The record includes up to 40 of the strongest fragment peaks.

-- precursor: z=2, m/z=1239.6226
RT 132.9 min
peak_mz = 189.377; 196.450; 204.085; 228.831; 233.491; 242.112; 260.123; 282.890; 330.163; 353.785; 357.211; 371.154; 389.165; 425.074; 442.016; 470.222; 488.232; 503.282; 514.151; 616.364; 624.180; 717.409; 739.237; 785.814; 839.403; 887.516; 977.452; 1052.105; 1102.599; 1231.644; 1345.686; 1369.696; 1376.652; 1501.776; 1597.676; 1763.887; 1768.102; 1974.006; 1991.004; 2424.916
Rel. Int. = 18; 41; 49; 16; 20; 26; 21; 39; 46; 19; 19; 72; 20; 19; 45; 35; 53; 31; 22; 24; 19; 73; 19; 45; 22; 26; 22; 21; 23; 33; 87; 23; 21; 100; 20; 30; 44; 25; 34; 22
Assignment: SATEVLDNFGVNENTGLTLEQVK
Confidence: 99%
Elemental formula: C106H172N28O40
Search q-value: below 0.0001
Precursor neutral mass: 2477.231 Da
Order not fixed by the main ion series: S1-T3, L6-F9, G10-V11, N14-T15, G16-L17, E20-K23
Identified fragments: y14 = 1501.776 | y12 = 1345.686 | y6 = 717.409 | b4-H2O = 371.154 | b5 = 488.232 | internal-TEV = 330.163 | b5-H2O = 470.222 | y18 = 1991.004 | y11 = 1231.644 | y4 = 503.282 | y8 = 887.516 | b3-H2O = 242.112 | y5 = 616.364 | y10 = 1102.599 | b9 = 977.452 | b3 = 260.123 | b4 = 389.165 | y3-NH3 = 357.211

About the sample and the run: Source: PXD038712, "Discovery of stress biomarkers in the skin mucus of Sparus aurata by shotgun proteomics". Sample organism: Sparus aurata. Conditions of this sample: material: skin mucus; treatment: hypoxia. The protein sample was treated with trypsin for digestion. These spectra were measured on Q Exactive.